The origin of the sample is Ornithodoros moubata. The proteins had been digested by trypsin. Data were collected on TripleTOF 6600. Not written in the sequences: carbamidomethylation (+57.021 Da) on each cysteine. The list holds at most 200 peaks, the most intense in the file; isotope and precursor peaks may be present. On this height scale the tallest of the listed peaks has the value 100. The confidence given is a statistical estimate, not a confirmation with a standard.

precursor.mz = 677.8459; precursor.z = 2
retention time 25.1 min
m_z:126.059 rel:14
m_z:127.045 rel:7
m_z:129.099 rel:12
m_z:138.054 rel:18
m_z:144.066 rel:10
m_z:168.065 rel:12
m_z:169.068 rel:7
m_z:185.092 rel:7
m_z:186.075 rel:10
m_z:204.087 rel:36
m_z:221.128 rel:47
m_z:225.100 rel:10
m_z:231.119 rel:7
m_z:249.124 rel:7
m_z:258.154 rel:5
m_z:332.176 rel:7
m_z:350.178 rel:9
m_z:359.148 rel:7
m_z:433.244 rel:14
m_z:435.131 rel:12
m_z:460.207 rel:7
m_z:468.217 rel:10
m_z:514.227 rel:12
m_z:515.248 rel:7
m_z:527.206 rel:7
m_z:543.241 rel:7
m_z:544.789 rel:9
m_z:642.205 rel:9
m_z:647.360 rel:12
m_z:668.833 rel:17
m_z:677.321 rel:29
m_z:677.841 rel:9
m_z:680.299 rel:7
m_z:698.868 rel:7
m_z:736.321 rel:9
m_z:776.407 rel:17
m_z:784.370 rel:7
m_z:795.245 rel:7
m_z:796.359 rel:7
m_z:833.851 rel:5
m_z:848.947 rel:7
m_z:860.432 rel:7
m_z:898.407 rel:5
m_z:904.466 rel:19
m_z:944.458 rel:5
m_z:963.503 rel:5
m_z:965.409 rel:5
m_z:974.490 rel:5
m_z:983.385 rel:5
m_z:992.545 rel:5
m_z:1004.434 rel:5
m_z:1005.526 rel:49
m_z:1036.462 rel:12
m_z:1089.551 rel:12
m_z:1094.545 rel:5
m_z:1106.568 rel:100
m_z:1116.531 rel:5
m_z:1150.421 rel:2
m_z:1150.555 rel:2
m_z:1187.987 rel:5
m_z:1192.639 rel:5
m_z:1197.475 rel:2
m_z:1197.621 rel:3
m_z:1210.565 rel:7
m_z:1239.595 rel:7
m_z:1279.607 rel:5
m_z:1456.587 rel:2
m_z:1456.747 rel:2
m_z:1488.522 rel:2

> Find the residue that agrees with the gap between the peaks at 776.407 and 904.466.
The gap comes to 128.059. The residue that fits is glutamine (Q), residue mass 128.059.

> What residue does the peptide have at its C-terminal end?
Lysine (K).

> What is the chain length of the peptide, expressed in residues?
12 residues long.

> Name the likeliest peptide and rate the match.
{"TFTTQETITNAK": "very high, 99%"}

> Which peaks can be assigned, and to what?
* 1106.568 = y10
* 1005.526 = y9
* 221.128 = a2
* 904.466 = y8
* 668.833 = prec-H2O++
* 776.407 = y7
* 433.244 = y4
* 647.360 = y6
* 1089.551 = y10-NH3
* 350.178 = b3
* 544.789 = y10-H2O++
* 249.124 = b2
* 460.207 = internal TTQE